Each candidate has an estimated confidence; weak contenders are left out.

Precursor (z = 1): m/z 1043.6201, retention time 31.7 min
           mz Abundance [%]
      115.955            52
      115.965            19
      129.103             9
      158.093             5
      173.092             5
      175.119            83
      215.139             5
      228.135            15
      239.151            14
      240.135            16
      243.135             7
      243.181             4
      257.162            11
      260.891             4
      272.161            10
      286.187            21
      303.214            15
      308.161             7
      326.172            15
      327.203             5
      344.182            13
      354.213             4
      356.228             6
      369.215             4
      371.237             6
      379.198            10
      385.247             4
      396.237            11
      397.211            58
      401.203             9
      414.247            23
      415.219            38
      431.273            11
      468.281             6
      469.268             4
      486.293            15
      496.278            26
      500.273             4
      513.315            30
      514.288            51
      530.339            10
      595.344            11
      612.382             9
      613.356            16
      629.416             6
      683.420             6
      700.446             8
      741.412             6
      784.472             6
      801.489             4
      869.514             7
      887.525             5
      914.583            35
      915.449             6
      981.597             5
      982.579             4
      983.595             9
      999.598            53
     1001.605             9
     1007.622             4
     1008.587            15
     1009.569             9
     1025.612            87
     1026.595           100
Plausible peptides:
#1 ELTAVVQKR (99%)
Modified residues: none
Share of listed intensity explained: 66%
Cleavages seen: 8 of 8
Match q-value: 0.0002
Source protein: Small ribosomal subunit protein uS3 (RPS3, P23396)
Protein positions: 68-76
Taxon: Homo sapiens
Neutral mass: 1042.613 Da
Peak identities: 173.092 (internal-TA) | 175.119 (y1) | 215.139 (a2) | 228.135 (internal-VQ) | 243.135 (b2) | 257.162 (internal-QK) | 272.161 (internal-TAV) | 303.214 (y2) | 327.203 (internal-VVQ) | 344.182 (b3) | 356.228 (internal-VQK) | 385.247 (internal-LTAV) | 397.211 (b4-18) | 415.219 (b4) | 431.273 (y3) | 486.293 (a5) | 496.278 (b5-18) | 513.315 (y4-17) | 514.288 (b5) | 530.339 (y4) | 595.344 (b6-18) | 612.382 (y5-17) | 613.356 (b6) | 629.416 (y5) | 683.420 (y6-17) | 700.446 (y6) | 741.412 (b7) | 784.472 (y7-17) | 801.489 (y7) | 869.514 (b8) | 914.583 (y8) | 1025.612 (parent-18) | 1026.595 (parent-17)

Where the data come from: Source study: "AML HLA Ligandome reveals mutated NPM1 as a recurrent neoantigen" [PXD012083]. The analysed material came from Homo sapiens. Cell lysis, HLA class I capture with W6/32 or HLA-DR capture with L243 on Protein A Sepharose, acetic acid elution, MWCO filtration, C18 StageTip desalting; nanoLC-MS/MS on in-house C18 columns, Orbitrap Elite (patients) or Fusion Lumos (cell lines). The sample: clinical group: acute myeloid leukemia; extract: HLA-bound peptides (immunoprecipitation). Undigested sample; no protease applied. Peptides were fragmented with HCD.